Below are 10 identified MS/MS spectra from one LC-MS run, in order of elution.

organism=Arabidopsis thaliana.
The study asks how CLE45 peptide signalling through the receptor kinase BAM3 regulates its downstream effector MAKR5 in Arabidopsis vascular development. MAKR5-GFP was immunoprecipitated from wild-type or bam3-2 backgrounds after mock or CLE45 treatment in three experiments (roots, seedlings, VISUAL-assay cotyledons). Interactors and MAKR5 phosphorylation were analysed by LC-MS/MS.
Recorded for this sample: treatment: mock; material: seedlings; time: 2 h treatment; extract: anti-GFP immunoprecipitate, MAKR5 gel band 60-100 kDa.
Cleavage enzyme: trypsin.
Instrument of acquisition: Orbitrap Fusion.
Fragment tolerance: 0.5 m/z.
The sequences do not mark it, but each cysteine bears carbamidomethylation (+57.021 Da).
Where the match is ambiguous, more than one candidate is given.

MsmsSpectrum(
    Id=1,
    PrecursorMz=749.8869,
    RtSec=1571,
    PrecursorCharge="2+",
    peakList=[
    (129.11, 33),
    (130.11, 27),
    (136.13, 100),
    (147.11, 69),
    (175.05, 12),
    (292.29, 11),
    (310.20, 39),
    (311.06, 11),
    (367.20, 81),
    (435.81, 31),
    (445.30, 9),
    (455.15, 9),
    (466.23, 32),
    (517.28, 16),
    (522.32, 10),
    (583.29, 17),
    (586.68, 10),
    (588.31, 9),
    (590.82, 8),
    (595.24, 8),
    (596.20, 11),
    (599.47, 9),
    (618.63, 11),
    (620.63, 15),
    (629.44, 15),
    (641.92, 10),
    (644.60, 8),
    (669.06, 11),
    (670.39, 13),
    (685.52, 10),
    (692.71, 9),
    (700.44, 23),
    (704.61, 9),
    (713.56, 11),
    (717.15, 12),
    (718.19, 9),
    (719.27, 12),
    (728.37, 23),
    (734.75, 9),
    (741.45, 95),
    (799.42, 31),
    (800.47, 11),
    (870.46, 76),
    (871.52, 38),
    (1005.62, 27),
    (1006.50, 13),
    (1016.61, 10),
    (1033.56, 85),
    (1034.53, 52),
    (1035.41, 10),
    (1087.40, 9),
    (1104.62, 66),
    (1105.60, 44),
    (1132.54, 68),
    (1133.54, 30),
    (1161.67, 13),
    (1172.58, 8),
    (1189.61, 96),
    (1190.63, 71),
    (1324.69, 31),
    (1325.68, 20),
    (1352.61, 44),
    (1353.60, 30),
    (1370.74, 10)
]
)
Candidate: RGQLQSEAYVGYK
Est. probability: 99%
Monoisotopic mass: 1497.7576 Da
Peak labels: 129.11 is a1, 136.13 is imm(Y), 147.11 is y1, 310.20 is y2, 367.20 is y3, 435.81 is b8^2, 455.15 is b4, 466.23 is y4, 517.28 is b9^2, 583.29 is b5, 629.44 is y5, 670.39 is b6, 700.44 is y6, 799.42 is b7, 800.47 is b7 13C, 870.46 is b8, 871.52 is b8 13C, 1033.56 is b9, 1034.53 is b9 13C, 1132.54 is b10, 1133.54 is b10 13C, 1172.58 is b11-NH3, 1189.61 is b11, 1190.63 is b11 13C, 1352.61 is b12, 1353.60 is b12 13C

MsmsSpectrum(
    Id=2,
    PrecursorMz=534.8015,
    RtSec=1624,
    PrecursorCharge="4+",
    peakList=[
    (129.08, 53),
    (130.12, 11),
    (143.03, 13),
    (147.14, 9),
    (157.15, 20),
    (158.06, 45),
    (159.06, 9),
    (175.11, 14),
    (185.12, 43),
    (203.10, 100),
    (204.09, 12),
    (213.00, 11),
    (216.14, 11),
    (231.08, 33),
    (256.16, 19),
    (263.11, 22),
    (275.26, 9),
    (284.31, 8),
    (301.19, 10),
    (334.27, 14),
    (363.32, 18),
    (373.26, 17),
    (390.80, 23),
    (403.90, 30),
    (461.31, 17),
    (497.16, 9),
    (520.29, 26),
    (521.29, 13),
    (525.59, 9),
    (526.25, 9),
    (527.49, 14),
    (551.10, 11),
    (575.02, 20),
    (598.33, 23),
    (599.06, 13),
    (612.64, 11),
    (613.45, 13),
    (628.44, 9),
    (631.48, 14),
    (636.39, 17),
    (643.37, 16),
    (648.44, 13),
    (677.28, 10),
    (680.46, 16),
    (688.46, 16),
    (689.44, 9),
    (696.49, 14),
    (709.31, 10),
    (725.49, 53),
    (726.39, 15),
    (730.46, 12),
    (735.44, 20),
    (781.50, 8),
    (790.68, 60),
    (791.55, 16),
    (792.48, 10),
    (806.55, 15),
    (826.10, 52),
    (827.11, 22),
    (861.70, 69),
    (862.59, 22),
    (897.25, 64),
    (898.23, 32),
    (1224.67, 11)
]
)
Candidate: MVIAAAGAVKHEEVVEQVKK
Est. probability: 99%
Monoisotopic mass: 2135.1773 Da
Peak labels: 129.08 is y1-H2O, 147.14 is y1, 203.10 is a2, 231.08 is b2, 275.26 is y2, 525.59 is b11^2, 527.49 is y14^3, 551.10 is y15^3, 631.48 is y5, 677.28 is y11^2, 730.46 is y6, 790.68 is y14^2, 826.10 is y15^2, 861.70 is y16^2, 897.25 is y17^2, 1224.67 is y10

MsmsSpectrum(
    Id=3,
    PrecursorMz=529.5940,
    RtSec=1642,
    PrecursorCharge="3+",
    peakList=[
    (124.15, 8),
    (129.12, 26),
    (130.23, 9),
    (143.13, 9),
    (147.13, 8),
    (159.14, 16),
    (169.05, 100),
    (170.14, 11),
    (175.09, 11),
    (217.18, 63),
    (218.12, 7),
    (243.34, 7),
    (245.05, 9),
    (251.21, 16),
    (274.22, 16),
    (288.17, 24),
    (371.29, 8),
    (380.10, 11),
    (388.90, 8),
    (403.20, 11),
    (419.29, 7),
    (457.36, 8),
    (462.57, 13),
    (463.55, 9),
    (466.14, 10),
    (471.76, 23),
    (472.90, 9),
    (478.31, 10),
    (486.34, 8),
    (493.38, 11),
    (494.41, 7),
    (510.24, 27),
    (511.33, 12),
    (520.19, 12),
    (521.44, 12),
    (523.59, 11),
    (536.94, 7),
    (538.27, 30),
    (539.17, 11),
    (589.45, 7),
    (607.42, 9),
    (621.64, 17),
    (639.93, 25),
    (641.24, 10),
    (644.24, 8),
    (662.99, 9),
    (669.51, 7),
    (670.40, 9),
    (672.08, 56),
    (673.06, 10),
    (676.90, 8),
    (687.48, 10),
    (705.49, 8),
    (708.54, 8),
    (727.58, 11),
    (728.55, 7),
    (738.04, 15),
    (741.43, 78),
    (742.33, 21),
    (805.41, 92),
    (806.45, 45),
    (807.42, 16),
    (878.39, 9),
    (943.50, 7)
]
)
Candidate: LMTGELHPTEGM[+15.9949]VR
Est. probability: 99%
Monoisotopic mass: 1585.7592 Da; Source protein: ABC transporter F family member 1 (ABCF1, Q9FJH6); Protein positions: 425-438
Peak labels: 175.09 is y1, 217.18 is a2, 245.05 is b2, 274.22 is y2, 403.20 is b4 or y7^2, 471.76 is y8^2, 478.31 is y4, 589.45 is y5-H2O, 607.42 is y5, 621.64 is y11^2, 672.08 is y12^2, 708.54 is y6, 805.41 is y7, 806.45 is y7 13C

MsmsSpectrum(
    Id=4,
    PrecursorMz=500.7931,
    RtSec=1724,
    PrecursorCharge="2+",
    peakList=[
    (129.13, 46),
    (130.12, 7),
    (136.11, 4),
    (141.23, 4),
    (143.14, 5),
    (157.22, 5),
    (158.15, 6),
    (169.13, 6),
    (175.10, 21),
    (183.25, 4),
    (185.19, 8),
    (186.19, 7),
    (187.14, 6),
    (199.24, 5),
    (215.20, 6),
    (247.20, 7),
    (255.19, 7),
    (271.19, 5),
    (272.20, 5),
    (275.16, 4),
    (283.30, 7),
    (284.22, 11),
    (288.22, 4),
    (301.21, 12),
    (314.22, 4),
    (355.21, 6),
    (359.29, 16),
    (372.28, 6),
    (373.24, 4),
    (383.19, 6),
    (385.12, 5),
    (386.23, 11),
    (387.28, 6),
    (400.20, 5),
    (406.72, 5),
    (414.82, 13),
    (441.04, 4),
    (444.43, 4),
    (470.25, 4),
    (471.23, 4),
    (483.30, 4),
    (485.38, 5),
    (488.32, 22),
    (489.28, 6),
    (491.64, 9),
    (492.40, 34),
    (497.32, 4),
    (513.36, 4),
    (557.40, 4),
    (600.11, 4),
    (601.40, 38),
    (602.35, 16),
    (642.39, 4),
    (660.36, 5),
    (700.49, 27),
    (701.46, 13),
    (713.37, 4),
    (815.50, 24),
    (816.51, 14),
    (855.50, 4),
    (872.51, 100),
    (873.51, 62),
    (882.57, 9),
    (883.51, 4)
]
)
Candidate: KGDVLEALR
Est. probability: 99%
Monoisotopic mass: 999.5713 Da; Source protein: Proteinaceous RNase P 1, chloroplastic/mitochondrial (PRORP1, Q66GI4); Protein positions: 110-118
Peak labels: 157.22 is y1-H2O, 169.13 is b2-NH3, 175.10 is y1, 186.19 is b2, 271.19 is y2-NH3, 284.22 is b3-NH3, 288.22 is y2, 301.21 is b3, 359.29 is y3, 372.28 is a4, 383.19 is b4-NH3, 400.20 is b4, 470.25 is y4-H2O, 485.38 is a5, 488.32 is y4, 489.28 is y4 13C, 491.64 is prec-H2O^2, 513.36 is b5, 601.40 is y5, 602.35 is y5 13C, 642.39 is b6, 700.49 is y6, 701.46 is y6 13C, 713.37 is b7, 815.50 is y7, 816.51 is y7 13C, 855.50 is y8-NH3, 872.51 is y8, 873.51 is y8 13C

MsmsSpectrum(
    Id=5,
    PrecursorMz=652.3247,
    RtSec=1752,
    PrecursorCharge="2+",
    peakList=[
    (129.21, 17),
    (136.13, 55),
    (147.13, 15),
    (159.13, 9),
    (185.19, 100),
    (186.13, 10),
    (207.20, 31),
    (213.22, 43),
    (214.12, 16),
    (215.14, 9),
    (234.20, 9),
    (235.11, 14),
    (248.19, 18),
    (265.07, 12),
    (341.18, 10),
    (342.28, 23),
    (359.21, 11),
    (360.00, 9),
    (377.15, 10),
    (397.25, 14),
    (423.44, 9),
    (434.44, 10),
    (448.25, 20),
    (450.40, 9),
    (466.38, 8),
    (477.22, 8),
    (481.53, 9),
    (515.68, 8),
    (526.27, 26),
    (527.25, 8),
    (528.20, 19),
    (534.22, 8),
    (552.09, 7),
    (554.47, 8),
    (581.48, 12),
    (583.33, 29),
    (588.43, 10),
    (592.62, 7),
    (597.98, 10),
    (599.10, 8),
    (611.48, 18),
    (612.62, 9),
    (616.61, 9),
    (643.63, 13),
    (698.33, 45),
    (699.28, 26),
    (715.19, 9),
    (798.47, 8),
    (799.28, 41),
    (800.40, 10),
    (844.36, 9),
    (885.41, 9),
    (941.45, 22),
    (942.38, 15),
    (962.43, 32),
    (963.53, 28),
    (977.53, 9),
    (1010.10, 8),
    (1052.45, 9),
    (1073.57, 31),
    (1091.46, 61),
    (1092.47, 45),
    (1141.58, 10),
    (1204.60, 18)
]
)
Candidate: VIEYTSYAETK
Est. probability: 99%
Monoisotopic mass: 1302.6343 Da
Peak labels: 129.21 is y1-H2O, 136.13 is imm(Y), 147.13 is y1, 185.19 is a2, 213.22 is b2, 248.19 is y2, 342.28 is b3, 359.21 is y3-H2O, 377.15 is y3, 448.25 is y4, 477.22 is a4, 698.33 is y6, 699.28 is y6 13C, 799.28 is y7, 800.40 is y7 13C, 962.43 is y8, 1091.46 is y9, 1092.47 is y9 13C, 1204.60 is y10

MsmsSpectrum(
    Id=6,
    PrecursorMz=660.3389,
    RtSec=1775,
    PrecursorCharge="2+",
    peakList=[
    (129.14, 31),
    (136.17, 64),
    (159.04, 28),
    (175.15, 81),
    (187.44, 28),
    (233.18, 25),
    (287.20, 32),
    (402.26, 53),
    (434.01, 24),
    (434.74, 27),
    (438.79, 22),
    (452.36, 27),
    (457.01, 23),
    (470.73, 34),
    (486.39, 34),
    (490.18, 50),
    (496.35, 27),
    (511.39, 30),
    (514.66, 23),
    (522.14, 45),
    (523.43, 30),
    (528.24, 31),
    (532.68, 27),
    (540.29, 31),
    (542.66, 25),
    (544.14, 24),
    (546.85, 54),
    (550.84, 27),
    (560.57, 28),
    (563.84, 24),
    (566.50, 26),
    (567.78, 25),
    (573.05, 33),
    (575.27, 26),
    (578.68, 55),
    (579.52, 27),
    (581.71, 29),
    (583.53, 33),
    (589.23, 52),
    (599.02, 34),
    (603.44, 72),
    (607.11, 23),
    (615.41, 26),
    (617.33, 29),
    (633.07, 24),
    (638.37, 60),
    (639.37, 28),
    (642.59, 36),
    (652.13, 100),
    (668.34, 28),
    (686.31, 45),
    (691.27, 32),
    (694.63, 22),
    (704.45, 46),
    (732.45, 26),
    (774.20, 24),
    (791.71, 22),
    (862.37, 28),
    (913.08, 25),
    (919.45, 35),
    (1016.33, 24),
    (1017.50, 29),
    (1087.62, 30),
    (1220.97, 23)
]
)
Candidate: FRGLDDVDQVR
Est. probability: 95%
Monoisotopic mass: 1318.6630 Da
Peak labels: 175.15 is y1, 287.20 is b2-NH3, 402.26 is y3, 589.23 is b5, 686.31 is b6-H2O, 704.45 is b6, 1016.33 is y9

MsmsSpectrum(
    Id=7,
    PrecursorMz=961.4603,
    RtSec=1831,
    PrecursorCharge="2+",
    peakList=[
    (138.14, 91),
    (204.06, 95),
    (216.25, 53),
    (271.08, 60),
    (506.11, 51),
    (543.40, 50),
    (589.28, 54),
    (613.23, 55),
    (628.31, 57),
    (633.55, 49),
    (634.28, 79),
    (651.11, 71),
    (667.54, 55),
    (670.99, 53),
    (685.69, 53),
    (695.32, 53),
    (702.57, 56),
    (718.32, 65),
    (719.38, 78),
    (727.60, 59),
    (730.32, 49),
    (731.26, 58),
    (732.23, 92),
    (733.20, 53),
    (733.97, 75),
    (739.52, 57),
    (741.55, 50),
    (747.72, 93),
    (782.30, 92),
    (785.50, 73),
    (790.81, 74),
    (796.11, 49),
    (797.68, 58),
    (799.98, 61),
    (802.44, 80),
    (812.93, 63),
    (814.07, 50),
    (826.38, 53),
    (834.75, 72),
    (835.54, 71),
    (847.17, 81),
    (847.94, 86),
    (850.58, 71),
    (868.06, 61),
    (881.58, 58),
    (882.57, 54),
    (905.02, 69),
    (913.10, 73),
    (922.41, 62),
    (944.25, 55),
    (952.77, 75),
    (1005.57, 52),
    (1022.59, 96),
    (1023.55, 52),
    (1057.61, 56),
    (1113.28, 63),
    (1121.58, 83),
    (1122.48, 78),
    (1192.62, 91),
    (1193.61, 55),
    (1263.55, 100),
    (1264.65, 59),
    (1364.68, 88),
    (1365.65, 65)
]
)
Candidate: GSSGVGLTAAVTSDQETGER
Est. probability: 90%
Monoisotopic mass: 1920.9025 Da
Peak labels: 719.38 is y6, 739.52 is y14^2, 952.77 is prec-H2O^2, 1022.59 is y9, 1023.55 is y9 13C, 1121.58 is y10, 1192.62 is y11, 1193.61 is y11 13C, 1263.55 is y12, 1264.65 is y12 13C, 1364.68 is y13, 1365.65 is y13 13C

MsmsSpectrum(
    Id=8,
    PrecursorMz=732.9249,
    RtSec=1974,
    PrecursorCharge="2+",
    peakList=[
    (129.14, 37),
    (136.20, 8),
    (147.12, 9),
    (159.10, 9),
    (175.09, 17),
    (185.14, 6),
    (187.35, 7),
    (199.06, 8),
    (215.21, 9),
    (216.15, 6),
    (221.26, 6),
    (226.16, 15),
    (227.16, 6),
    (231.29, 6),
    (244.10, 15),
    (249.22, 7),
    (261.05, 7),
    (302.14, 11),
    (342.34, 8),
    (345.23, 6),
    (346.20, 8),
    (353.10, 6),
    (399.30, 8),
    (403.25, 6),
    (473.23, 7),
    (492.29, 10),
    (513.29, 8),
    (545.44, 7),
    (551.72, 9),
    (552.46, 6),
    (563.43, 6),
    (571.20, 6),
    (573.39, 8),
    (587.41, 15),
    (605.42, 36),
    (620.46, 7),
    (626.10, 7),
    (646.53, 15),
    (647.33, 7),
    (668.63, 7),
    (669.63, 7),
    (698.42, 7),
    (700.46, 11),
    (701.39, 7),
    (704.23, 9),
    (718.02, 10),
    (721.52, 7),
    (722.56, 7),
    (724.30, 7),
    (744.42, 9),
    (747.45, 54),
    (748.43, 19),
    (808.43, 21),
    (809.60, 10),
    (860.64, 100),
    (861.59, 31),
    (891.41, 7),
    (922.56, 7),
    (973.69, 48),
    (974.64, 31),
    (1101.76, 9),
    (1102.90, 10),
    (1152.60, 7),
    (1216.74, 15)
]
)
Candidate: FTDKIITTTGVLR
Est. probability: 99%
Monoisotopic mass: 1463.8348 Da
Peak labels: 175.09 is y1, 221.26 is a2, 231.29 is b2-H2O, 249.22 is b2, 346.20 is b3-H2O, 492.29 is b4, 545.44 is y5, 551.72 is y10^2, 587.41 is b5-H2O, 605.42 is b5, 646.53 is y6, 700.46 is b6-H2O, 747.45 is y7, 748.43 is y7 13C, 860.64 is y8, 861.59 is y8 13C, 973.69 is y9, 974.64 is y9 13C, 1101.76 is y10, 1216.74 is y11

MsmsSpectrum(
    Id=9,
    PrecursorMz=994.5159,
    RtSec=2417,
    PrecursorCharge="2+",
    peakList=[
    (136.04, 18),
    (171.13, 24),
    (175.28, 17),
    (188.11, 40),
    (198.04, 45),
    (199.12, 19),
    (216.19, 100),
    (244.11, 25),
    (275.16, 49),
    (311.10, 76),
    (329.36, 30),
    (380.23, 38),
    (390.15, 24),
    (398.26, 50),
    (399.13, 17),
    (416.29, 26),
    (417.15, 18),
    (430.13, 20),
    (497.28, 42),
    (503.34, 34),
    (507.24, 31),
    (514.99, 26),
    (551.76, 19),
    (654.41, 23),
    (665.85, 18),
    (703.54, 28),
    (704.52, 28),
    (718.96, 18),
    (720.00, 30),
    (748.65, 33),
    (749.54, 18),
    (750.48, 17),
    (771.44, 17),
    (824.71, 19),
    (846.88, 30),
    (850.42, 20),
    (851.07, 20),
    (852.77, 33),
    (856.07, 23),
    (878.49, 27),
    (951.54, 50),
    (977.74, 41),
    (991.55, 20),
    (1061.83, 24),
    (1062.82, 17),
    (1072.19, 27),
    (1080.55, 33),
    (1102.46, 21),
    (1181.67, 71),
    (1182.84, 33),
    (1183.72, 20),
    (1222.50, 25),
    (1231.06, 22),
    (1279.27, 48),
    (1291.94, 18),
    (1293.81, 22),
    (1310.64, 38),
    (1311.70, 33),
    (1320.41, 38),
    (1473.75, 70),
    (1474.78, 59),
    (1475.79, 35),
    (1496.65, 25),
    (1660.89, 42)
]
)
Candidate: NTISVYETETFSLIDKK
Est. probability: 99%
Monoisotopic mass: 1987.0150 Da
Peak labels: 136.04 is imm(Y), 188.11 is a2, 198.04 is b2-H2O, 216.19 is b2, 275.16 is y2, 311.10 is b3-H2O, 329.36 is b3, 390.15 is y3, 398.26 is b4-H2O, 416.29 is b4, 497.28 is b5-H2O, 503.34 is y4, 703.54 is y6, 850.42 is y7, 951.54 is y8, 1080.55 is y9, 1181.67 is y10, 1182.84 is y10 13C, 1310.64 is y11, 1311.70 is y11 13C, 1473.75 is y12, 1474.78 is y12 13C

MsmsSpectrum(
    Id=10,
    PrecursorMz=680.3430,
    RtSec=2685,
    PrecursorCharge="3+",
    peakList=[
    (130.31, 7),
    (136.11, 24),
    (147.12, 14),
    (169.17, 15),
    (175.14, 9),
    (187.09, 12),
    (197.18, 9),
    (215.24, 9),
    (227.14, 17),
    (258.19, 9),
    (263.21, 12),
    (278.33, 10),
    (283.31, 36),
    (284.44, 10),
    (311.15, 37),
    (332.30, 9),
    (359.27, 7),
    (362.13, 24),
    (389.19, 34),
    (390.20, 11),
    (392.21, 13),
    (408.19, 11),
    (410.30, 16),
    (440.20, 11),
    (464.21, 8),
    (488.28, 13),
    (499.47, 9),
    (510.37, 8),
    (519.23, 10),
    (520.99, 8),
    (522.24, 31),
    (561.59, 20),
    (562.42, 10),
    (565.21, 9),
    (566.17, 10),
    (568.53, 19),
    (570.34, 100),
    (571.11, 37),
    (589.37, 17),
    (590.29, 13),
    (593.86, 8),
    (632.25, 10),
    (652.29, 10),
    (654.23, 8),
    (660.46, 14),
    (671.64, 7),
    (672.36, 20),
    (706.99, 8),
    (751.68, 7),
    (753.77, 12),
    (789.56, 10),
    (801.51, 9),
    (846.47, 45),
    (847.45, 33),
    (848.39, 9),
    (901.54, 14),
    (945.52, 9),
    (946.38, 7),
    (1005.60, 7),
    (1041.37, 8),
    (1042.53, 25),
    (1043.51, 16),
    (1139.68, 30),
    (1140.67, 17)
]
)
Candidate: YFVFDVEPPVGEATVGGQK
Est. probability: 99%
Monoisotopic mass: 2038.0048 Da
Peak labels: 136.11 is imm(Y), 147.12 is y1, 258.19 is y2-NH3, 283.31 is a2, 311.15 is b2, 332.30 is y3, 389.19 is y4, 390.20 is y4 13C, 392.21 is b3-H2O, 410.30 is b3, 464.21 is y10-H2O^2, 488.28 is y5, 522.24 is y11^2, 570.34 is y12^2, 589.37 is y6, 654.23 is b5-H2O, 660.46 is y7, 672.36 is b5, 789.56 is y8, 846.47 is y9, 945.52 is y10, 946.38 is y10 13C, 1042.53 is y11, 1043.51 is y11 13C, 1139.68 is y12, 1140.67 is y12 13C